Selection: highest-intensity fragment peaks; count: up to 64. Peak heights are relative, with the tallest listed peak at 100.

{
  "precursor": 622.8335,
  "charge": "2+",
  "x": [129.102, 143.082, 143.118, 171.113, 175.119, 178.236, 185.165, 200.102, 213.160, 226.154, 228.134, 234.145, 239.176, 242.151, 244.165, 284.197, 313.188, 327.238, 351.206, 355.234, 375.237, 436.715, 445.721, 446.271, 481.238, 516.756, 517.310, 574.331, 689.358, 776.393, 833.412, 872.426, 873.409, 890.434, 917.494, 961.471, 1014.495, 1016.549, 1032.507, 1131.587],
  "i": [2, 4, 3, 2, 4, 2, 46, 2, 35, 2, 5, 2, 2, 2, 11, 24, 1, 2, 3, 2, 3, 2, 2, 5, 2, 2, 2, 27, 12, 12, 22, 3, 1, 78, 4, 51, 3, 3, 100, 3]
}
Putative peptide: LVAAGGSDGAASLR (firm, 99%)
Explained intensity: 92% | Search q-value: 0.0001 | Protein match: Kelch-like protein diablo (LOC113493712, A0A7E5VGR5) | Species: Trichoplusia ni
Peak assignments: 175.119 -> y1, 375.237 -> y3, 446.271 -> y4, 517.310 -> y5, 574.331 -> y6, 689.358 -> y7, 776.393 -> y8, 833.412 -> y9, 890.434 -> y10, 445.721 -> y10 2+, 961.471 -> y11, 481.238 -> y11 2+, 1032.507 -> y12, 516.756 -> y12 2+, 1131.587 -> y13, 213.160 -> b2, 284.197 -> b3, 355.234 -> b4, 872.426 -> y10-H2O, 873.409 -> y10-NH3, 436.715 -> y10-H2O 2+, 1014.495 -> y12-H2O, 185.165 -> a2, 327.238 -> a4, 143.082 -> internal AA, 143.118 -> internal VA-CO, 171.113 -> internal VA, 200.102 -> internal AAG, 242.151 -> internal VAA

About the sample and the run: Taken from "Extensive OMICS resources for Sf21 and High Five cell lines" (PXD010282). Species in the dataset: Spodoptera frugiperda and Trichoplusia ni. Digestion protease: trypsin. These are deconvoluted peaks, so an ion of higher charge, the precursor included, can appear at its 1+ m/z.